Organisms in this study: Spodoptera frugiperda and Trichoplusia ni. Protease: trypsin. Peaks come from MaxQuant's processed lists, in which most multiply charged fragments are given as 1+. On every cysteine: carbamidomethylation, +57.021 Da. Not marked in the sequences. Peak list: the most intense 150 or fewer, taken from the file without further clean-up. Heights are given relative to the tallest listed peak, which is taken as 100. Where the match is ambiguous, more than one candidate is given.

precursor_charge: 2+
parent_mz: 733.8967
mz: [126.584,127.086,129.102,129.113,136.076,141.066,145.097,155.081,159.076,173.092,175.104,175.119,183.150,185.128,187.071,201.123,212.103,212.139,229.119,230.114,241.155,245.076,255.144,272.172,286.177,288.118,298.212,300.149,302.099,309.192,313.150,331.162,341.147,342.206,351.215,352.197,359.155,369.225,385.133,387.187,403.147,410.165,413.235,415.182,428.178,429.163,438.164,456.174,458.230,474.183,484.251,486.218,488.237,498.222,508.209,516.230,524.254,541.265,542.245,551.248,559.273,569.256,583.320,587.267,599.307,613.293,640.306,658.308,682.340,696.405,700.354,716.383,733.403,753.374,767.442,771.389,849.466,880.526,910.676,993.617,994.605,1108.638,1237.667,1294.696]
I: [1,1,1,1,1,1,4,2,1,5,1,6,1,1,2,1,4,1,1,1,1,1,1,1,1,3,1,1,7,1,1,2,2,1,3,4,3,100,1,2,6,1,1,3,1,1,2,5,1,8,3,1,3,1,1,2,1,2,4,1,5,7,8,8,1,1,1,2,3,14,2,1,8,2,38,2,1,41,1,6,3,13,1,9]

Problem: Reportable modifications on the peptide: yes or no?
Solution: None to report.

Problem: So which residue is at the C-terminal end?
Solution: Arginine, symbol R.

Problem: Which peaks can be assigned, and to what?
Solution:
175.119,y1 +R
272.172,y2 +P
369.225,y3 +P
484.251,y4 +D
583.320,y5 +V
696.405,y6 +I
767.442,y7 +A
880.526,y8 +I
993.617,y9 +I
1108.638,y10 +D
1294.696,y12 +GE
173.092,b2 +AT
230.114,b3 +G
359.155,b4 +E
474.183,b5 +D
587.267,b6 +I
700.354,b7 +I
771.389,b8 +A
255.144,y2-NH3
351.215,y3-H2O
352.197,y3-NH3
155.081,b2-H2O
212.103,b3-H2O
341.147,b4-H2O
456.174,b5-H2O
569.256,b6-H2O
682.340,b7-H2O
753.374,b8-H2O
145.097,a2
331.162,a4
559.273,a6
141.066,TG-H2O internal
159.076,TG internal
185.128,IA internal
187.071,GE internal
201.123,DI-CO internal
229.119,DI internal
245.076,ED internal
288.118,TGE internal
298.212,IIA internal
302.099,GED internal
403.147,TGED internal
415.182,GEDI internal
129.113,imm(R)

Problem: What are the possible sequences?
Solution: ATGEDIIAIVDPPR
Est. probability: 0.99

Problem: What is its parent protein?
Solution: tRNA (uracil(54)-C(5))-methyltransferase (LOC113501986, A0A7E5WEK1, Trichoplusia ni), residues 480 to 493.

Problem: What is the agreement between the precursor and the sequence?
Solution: Referenced to the computed m/z of 733.8961, the error is +0.8 ppm.